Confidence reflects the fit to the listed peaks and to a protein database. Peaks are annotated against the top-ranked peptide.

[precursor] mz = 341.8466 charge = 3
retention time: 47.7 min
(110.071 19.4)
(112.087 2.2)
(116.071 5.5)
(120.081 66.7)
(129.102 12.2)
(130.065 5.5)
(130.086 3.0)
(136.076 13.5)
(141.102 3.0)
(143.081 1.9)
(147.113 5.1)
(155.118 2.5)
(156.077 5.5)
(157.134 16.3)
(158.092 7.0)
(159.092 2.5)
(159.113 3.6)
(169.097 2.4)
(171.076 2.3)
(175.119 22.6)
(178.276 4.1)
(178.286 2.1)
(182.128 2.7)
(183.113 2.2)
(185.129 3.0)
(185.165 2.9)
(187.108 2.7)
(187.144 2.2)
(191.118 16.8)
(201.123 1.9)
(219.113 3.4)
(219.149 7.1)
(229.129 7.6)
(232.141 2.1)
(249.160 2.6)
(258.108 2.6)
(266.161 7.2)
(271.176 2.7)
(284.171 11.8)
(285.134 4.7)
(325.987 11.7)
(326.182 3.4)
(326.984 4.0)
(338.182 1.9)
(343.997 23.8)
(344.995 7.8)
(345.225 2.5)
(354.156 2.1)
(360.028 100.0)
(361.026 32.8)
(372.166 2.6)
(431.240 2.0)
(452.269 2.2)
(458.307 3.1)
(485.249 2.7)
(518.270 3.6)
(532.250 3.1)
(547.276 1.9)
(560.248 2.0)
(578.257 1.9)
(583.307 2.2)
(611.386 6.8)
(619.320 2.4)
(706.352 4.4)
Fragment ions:
* 110.071 = Imm-H
* 120.081 = Imm-F
* 129.102 = y1-H2O
* 130.086 = y1-NH3
* 147.113 = y1
* 191.118 = a2
* 219.113 = b2
* 266.161 = y2-H2O
* 284.171 = y2
* 354.156 = int. SFH-H2O
* 372.166 = int. SFH
* 431.240 = y3
* 518.270 = y4
* 619.320 = y5
* 706.352 = y6
Candidate peptides:
  AFVSTSFHK: confident, 99%
Modifications: none | Chemical formula: C48H70N12O13 | From protein: Protein ELYS (Ahctf1, Q8CJF7)

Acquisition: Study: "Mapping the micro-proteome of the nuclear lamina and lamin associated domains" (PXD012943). The sample was sourced from Mus musculus. For digestion, trypsin was used. Measured on LTQ Orbitrap (HCD).